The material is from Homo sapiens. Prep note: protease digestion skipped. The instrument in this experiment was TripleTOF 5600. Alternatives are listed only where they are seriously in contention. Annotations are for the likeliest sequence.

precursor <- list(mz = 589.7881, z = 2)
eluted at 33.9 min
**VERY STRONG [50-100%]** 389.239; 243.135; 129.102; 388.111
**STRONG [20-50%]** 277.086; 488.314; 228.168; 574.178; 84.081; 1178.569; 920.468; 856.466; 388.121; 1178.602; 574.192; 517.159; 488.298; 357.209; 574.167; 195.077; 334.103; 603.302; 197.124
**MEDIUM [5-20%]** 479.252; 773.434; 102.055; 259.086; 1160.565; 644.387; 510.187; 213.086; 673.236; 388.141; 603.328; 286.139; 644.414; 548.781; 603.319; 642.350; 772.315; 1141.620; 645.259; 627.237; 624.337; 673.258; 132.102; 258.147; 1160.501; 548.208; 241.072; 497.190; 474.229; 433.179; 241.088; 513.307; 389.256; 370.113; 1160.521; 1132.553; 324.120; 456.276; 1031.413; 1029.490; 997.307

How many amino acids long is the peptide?
10 amino acid residues.

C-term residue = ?
Residue: leucine or isoleucine (L/I).

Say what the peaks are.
[(132.102, "y1 +L"), (389.239, "y3 +KE"), (488.314, "y4 +V"), (644.387, "y6 +GV"), (773.434, "y7 +E"), (920.468, "y8 +M(+15.99)"), (243.135, "y2-18"), (388.121, "b3-18"), (517.159, "b4-18"), (574.178, "b5-18"), (673.258, "b6-18"), (772.315, "b7-18"), (102.055, "a1"), (286.139, "internal EGV"), (334.103, "internal M(+15.99)EG"), (357.209, "internal VKE"), (456.276, "internal VVKE"), (84.081, "imm(K-17)")]

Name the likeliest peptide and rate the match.
EEM(+15.99)EGVVKEL
Confidence: very strong
Runners-up: none found